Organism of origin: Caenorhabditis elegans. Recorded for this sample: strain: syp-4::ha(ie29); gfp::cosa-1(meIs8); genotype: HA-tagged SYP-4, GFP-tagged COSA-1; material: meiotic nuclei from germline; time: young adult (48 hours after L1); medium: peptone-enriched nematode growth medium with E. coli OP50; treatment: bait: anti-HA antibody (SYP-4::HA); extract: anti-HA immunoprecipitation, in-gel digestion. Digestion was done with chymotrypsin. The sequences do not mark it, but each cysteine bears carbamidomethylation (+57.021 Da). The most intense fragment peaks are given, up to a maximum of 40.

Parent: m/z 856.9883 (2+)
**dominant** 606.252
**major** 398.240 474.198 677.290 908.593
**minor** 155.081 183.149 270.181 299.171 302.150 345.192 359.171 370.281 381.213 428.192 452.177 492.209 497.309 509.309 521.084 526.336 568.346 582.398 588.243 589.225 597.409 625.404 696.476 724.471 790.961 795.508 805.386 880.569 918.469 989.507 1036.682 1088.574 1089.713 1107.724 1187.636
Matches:
1) KVGLQVVAIKAPGFGDN | 0.99
Chemical formula: C78H129N21O22
Precursor error: -0.0 ppm
Bond coverage: 9 of 16
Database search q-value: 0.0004
Peptide ends: one end was not made by the enzyme
Order not shown by the fragments: K1-Q5, P12-G13, F14-D16
Assignments:
452.177: y4
606.252: y6
677.290: y7
805.386: y8
918.469: y9
989.507: y10
1088.574: y11
1187.636: y12
526.336: b5
625.404: b6
724.471: b7
795.508: b8
908.593: b9
1036.682: b10
1107.724: b11
790.961: b16++
588.243: y6-H2O
589.225: y6-NH3
509.309: b5-NH3
1089.713: b11-H2O
597.409: a6
696.476: a7
155.081: int(PG)
270.181: int(VGL)
299.171: int(GLQ)
302.150: int(PGF)
359.171: int(PGFG)
398.240: int(VGLQ)
474.198: int(PGFGD)